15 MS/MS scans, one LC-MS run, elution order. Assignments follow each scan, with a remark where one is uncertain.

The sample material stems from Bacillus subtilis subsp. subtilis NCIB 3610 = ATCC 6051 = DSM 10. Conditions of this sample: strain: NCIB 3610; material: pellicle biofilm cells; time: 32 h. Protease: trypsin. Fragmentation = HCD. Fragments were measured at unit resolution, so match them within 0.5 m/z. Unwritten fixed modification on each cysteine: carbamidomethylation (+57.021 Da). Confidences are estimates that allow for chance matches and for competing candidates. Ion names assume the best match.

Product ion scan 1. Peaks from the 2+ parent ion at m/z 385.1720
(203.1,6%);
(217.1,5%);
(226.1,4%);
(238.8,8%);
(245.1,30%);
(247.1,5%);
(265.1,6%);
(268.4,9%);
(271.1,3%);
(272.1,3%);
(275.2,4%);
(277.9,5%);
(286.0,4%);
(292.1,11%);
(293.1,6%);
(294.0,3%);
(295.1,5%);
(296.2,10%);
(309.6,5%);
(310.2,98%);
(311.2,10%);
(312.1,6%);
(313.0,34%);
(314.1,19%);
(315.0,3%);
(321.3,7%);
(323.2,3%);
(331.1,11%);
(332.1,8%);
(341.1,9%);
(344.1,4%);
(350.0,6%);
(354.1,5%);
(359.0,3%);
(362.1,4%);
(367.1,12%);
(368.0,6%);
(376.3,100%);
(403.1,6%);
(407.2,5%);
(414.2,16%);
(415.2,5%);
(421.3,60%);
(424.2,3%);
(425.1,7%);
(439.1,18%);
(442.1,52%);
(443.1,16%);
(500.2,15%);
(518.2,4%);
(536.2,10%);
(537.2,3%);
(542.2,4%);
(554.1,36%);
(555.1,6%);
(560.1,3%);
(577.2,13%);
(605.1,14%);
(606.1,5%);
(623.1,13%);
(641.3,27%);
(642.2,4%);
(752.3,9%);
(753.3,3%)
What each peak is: no ion series assigned
Potential peptides: no reliable match

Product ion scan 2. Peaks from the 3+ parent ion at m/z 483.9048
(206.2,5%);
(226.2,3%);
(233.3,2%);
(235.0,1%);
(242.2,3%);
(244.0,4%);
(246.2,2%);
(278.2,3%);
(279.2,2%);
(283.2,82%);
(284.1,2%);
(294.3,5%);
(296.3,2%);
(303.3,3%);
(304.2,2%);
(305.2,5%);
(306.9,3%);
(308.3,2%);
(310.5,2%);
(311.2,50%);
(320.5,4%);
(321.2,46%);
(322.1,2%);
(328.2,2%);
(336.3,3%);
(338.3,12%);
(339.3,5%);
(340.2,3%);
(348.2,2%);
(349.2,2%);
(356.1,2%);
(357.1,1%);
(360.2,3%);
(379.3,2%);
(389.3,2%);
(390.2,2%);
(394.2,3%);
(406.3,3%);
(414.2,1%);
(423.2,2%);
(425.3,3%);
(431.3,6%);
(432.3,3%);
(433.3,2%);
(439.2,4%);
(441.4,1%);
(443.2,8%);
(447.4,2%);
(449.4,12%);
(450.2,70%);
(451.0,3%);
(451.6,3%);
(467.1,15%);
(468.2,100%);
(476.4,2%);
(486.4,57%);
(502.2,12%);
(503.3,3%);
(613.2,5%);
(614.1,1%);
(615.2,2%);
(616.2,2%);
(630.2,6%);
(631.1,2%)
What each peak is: no ion series assigned
Potential peptides: no confident match

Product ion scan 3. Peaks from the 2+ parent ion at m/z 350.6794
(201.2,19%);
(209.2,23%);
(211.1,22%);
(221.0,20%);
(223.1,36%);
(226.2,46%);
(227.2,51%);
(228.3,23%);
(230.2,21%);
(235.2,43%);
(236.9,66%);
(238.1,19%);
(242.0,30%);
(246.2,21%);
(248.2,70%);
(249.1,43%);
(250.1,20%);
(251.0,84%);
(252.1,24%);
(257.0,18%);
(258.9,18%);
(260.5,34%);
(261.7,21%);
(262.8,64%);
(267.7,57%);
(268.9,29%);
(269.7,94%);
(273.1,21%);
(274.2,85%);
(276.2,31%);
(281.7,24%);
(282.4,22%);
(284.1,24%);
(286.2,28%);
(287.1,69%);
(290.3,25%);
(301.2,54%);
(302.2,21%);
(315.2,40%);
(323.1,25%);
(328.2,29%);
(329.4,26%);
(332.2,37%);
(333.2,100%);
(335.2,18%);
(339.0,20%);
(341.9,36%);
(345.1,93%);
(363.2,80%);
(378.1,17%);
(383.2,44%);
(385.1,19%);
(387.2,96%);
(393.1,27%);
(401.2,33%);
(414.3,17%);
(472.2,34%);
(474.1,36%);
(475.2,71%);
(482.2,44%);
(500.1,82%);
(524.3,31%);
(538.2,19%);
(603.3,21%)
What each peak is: y3 +PSA at 274.2, y5 +TV at 474.1, b2 +EP at 227.2, b3 +T at 328.2, b5 +VP at 524.3, b2-H2O at 209.2, prec-H2O++ at 341.9
Potential peptides:
1) EPTVPSA | 0.25

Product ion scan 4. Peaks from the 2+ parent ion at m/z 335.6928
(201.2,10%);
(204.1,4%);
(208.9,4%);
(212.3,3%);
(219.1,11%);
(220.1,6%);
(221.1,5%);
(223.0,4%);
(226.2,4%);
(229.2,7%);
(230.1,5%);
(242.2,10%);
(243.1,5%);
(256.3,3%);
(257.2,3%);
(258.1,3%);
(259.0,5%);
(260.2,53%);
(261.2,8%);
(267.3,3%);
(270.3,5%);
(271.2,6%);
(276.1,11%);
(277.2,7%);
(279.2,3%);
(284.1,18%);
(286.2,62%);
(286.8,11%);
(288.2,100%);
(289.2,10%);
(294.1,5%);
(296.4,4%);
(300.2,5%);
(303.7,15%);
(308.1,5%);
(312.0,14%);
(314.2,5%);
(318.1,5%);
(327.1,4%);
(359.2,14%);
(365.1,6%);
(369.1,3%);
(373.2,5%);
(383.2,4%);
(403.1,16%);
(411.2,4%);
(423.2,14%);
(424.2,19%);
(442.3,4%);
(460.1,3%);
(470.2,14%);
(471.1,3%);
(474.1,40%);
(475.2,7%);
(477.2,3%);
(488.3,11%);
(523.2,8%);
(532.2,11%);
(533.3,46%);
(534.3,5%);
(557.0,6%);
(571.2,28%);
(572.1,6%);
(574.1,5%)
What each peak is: no ion series assigned
Potential peptides: no confident match

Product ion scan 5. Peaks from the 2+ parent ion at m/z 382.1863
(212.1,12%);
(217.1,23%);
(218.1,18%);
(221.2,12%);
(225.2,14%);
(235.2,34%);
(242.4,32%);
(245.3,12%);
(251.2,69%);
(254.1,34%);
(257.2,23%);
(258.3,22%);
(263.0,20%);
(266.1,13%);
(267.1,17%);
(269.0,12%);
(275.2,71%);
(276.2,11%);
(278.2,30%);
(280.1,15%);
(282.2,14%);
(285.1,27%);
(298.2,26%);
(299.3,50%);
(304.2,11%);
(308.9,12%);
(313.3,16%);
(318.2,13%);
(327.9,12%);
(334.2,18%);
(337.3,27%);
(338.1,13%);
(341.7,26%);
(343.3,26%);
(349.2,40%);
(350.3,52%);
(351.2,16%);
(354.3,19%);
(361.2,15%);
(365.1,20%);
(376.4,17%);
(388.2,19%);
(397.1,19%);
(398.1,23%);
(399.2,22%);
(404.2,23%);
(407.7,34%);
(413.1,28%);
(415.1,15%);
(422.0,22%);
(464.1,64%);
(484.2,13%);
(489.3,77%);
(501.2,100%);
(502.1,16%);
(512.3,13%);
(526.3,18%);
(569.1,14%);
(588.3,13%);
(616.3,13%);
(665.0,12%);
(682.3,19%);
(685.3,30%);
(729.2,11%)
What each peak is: y2 +MK at 278.2, y3 +A at 349.2, y4 +D at 464.1, b4 at 415.1, b3-H2O at 282.2, b4-H2O at 397.1
Potential peptides:
1) EGIDAMK | 0.65

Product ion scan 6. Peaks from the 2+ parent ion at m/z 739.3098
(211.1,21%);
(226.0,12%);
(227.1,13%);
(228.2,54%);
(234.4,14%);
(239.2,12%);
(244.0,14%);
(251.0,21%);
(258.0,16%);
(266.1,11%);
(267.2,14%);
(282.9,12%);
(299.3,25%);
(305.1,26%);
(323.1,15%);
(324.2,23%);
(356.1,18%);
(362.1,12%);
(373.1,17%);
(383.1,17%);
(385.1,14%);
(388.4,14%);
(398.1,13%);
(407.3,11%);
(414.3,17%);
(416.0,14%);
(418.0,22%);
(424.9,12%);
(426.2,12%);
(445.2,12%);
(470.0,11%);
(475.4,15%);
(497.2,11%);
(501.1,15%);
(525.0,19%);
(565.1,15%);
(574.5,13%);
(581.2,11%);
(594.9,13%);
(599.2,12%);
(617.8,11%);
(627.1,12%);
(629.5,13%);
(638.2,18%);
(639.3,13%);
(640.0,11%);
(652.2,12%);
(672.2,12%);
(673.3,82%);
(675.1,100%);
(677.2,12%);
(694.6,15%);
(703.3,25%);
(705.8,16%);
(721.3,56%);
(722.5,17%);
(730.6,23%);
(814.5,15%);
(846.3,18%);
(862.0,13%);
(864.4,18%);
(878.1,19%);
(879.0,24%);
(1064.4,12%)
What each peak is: no ion series assigned
Potential peptides: no confident match

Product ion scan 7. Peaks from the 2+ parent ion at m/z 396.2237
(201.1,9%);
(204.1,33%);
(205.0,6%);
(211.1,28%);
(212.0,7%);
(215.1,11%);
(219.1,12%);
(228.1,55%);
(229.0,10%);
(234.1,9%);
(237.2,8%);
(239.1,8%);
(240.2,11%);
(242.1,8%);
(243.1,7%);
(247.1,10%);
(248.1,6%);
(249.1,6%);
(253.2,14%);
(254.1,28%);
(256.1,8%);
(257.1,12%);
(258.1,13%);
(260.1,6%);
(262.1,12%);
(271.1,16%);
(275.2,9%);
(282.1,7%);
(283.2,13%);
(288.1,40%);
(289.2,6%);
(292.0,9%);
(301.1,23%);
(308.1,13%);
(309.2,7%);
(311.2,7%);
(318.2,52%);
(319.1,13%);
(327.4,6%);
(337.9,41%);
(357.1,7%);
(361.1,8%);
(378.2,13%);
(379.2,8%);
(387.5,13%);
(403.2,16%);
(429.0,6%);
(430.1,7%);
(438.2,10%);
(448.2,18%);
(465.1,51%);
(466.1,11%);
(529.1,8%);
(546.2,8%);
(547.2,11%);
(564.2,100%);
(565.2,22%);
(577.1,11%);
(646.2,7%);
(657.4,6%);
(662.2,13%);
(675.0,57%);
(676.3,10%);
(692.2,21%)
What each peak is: y2 +GK at 204.1, y3 +N at 318.2, y4 +F at 465.1, y5 +V at 564.2, y6 +Q at 692.2, b2 +VQ at 228.1, y4-NH3 at 448.2, y5-H2O at 546.2, b2-NH3 at 211.1, y4 13C at 466.1, y5 13C at 565.2
Potential peptides:
1) VQVFNGK | 0.85

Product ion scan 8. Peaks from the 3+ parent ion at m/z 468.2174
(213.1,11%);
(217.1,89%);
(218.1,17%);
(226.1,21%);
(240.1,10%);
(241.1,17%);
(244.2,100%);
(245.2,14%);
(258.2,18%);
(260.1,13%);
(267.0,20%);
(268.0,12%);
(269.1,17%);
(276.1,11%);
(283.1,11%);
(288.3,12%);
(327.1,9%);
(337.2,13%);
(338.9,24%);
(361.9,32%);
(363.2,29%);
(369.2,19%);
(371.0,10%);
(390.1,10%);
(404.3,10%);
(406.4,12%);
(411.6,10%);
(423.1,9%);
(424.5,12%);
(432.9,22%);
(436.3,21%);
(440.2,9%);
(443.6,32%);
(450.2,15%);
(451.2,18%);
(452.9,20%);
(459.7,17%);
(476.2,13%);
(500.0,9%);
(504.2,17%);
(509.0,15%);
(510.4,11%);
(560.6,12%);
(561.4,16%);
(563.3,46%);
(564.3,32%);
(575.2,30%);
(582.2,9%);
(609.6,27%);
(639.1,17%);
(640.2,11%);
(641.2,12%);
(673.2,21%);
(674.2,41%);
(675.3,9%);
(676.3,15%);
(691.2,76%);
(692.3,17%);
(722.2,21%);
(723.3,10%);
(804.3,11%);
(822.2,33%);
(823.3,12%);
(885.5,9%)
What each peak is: y3 +TRK at 404.3, y5 +GN at 575.2, y5++ at 288.3, y6++ +F at 361.9, y8++ +MY at 509.0, b2-H2O at 241.1, y7++ or b7++ at 443.6, y7 or b7 at 885.5
Potential peptides:
1) EEQMYFGNTRK | 0.65

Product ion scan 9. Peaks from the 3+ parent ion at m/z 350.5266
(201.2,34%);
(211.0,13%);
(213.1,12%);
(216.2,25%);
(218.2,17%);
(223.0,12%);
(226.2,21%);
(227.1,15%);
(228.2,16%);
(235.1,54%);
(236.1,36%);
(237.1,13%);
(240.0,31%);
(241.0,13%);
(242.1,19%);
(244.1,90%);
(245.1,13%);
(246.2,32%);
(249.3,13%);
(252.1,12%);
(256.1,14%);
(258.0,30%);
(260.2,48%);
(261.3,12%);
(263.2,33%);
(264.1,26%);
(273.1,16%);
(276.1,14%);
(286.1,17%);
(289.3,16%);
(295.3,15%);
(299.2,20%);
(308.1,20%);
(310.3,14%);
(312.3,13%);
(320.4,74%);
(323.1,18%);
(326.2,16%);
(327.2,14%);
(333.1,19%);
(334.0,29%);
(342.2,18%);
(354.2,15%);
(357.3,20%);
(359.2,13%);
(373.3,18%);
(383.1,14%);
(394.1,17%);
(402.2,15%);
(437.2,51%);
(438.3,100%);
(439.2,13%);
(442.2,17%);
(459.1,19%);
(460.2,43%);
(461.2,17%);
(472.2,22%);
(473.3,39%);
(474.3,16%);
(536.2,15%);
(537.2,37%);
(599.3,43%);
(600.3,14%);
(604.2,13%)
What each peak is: no ion series assigned
Potential peptides: unidentified

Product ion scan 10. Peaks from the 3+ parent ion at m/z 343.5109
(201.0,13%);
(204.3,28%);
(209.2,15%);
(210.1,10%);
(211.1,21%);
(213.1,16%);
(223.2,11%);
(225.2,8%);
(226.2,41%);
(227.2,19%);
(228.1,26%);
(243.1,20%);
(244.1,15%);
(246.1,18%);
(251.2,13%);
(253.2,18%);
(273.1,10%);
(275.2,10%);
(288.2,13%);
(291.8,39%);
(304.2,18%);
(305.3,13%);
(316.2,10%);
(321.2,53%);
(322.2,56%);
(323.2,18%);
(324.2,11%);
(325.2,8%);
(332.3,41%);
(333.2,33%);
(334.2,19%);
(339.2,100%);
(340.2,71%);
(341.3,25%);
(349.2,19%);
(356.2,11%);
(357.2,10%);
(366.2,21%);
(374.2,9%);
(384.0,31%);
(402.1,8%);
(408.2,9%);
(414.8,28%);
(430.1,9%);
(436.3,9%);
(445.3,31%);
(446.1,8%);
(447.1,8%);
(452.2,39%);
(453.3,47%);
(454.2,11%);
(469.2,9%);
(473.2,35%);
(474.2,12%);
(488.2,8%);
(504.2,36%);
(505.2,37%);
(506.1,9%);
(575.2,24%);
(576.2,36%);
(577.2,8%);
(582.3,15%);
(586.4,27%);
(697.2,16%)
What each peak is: y2 +GK at 204.3, y3 +A at 275.2, y5 +LG at 445.3, y5++ at 223.2, y6 +H at 582.3, y6++ at 291.8, y8++ +MD at 414.8, a3 at 304.2, y4 or b3 at 332.3, y7++ or b6++ at 349.2, y7 or b6 at 697.2, y5 13C at 446.1
Potential peptides:
1) SLMDHLGAGK | 0.75

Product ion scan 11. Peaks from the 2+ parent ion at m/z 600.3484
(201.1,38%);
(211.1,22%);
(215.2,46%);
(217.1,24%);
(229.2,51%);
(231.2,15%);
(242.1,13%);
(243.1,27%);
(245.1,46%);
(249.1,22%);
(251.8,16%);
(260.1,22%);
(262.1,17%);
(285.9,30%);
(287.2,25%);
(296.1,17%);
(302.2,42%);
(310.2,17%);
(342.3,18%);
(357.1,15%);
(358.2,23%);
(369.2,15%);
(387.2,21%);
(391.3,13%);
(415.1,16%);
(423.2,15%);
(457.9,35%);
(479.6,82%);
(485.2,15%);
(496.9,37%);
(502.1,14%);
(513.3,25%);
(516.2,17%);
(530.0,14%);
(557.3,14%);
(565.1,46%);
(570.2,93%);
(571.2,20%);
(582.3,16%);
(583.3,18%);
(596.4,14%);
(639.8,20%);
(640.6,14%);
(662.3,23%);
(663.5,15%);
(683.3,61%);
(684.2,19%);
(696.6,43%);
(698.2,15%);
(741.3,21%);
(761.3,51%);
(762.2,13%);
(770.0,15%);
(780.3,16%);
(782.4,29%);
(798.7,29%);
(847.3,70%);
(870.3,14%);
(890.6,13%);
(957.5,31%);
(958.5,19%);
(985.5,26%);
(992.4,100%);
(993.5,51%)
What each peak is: y2 +IK at 260.1, y6 at 662.3, y7 +V at 761.3, y9 +PV at 957.5, y9++ at 479.6, b2 +LE at 243.1, y2-H2O at 242.1, y3-NH3 at 358.2, y5-H2O at 557.3, a2 at 215.2, y7 13C at 762.2, y9 13C at 958.5
Potential peptides:
1) LEPVVSLSDIK | 0.35

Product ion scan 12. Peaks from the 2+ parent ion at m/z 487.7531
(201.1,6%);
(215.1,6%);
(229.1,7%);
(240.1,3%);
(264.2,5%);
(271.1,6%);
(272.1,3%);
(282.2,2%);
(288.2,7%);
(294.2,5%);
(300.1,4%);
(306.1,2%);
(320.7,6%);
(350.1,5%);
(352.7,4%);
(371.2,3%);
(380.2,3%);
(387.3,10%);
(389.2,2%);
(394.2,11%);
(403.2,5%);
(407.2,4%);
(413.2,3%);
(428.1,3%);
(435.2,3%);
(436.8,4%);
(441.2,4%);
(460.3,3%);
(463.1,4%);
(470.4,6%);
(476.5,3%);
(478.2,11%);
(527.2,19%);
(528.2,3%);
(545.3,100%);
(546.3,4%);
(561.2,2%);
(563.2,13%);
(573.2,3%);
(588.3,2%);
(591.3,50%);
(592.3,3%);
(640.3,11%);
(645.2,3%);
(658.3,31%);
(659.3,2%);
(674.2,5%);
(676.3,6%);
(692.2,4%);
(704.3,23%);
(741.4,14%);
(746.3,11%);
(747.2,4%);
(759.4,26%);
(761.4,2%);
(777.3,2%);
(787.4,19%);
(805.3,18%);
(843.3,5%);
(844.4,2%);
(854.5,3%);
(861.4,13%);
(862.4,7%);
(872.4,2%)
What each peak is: y2 +FK at 294.2, y3 +F at 441.2, y4 +F at 588.3, y6 +TG at 746.3, y7 +D at 861.4, b2 +ID at 229.1, b4 +TG at 387.3, a2 at 201.1, y6 13C at 747.2, y7 13C at 862.4
Potential peptides:
1) IDTGFFFK | 0.90

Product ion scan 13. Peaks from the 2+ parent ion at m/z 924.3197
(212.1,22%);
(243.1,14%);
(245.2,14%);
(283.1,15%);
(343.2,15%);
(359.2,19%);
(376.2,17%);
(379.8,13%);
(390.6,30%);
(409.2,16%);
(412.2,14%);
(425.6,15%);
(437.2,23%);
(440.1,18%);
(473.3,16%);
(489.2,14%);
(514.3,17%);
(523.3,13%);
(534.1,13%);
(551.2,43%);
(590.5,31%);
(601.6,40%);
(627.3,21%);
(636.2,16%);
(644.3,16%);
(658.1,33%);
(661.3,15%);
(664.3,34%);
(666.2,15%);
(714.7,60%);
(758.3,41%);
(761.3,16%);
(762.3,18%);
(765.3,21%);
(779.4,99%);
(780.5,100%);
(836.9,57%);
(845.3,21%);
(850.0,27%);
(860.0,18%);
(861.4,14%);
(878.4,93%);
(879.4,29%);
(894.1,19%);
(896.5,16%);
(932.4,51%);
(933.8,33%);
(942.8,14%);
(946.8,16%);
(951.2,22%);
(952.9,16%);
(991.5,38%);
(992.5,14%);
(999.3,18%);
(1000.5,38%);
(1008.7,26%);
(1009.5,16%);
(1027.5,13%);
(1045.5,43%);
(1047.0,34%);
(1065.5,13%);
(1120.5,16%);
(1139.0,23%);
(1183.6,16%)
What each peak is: no ion series assigned
Potential peptides: no confident match

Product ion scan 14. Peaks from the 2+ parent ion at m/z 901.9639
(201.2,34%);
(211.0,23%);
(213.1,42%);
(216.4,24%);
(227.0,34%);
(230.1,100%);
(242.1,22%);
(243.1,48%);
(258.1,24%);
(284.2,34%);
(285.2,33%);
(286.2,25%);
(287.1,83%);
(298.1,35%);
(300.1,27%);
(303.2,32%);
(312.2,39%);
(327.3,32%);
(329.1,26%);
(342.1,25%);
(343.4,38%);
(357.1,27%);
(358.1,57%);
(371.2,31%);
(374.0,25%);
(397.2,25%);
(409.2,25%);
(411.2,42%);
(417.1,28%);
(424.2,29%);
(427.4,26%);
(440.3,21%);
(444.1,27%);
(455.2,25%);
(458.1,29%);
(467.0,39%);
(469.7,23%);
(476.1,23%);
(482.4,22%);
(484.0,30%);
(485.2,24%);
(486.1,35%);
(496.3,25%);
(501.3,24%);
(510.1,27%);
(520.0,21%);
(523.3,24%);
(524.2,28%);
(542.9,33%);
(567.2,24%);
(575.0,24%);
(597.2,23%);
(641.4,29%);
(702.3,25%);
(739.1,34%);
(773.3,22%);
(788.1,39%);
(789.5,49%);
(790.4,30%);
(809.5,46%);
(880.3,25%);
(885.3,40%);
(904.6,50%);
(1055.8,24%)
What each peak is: no ion series assigned
Potential peptides: no confident match

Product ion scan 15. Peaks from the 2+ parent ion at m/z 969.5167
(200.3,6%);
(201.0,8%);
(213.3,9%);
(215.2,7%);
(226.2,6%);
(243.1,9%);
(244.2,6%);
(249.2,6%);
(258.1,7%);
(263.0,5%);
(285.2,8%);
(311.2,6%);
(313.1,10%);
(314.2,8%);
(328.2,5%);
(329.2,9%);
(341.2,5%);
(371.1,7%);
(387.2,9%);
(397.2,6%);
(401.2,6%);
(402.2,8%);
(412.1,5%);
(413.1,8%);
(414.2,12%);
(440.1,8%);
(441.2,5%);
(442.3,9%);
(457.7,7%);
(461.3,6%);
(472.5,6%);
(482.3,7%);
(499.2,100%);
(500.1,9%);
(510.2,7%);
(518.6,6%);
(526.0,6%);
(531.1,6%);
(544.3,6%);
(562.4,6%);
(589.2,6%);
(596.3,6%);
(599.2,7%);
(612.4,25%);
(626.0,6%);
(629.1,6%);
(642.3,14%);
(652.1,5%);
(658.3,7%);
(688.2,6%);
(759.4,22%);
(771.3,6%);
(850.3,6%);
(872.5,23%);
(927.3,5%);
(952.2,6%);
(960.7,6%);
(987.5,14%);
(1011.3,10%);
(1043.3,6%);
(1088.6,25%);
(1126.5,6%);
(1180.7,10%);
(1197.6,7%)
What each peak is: no ion series assigned
Potential peptides: unknown